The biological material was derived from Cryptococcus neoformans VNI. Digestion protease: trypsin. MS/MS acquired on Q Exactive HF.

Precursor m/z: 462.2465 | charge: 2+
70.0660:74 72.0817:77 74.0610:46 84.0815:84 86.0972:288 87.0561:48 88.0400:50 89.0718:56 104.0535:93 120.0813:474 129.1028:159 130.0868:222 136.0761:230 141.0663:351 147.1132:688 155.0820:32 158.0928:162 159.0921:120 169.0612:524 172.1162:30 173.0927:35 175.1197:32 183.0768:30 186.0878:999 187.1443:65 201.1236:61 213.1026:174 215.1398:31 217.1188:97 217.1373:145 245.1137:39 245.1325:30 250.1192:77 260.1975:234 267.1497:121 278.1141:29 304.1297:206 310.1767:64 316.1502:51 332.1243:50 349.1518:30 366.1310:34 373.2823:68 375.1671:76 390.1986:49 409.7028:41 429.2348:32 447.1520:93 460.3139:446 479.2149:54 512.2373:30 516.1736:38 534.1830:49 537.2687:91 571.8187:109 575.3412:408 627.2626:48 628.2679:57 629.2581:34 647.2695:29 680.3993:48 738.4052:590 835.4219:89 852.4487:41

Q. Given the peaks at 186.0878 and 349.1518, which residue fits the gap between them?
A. Here the gap is 163.0640, a match for tyrosine (Y) with its residue mass of 163.0633.

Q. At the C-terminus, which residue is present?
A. Lysine, symbol K.

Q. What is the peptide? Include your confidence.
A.
1. ANYDSLIK | 99%

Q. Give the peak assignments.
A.
ion	m/z
b2	186.0878
y1	147.1132
y6	738.4052
b2-NH3	169.0612
y4	460.3139
y5	575.3412
imm(L/I)	86.0972
y2	260.1975
imm(Y)	136.0761
y1-NH3	130.0868
a2	158.0928
y1-H2O	129.1028
b4-NH3	447.1520
y7-NH3	835.4219
imm(K-NH3)	84.0815
int(NY-CO)	250.1192
y3	373.2823
int(SL)	201.1236
int(YDSL)	479.2149
int(DSL)	316.1502
imm(D)	88.0400
b3-NH3	332.1243
b5-NH3	534.1830
imm(N)	87.0561
y7	852.4487
int(YDS)	366.1310
int(DSLI)	429.2348
b3	349.1518
b6-NH3	647.2695
int(NY)	278.1141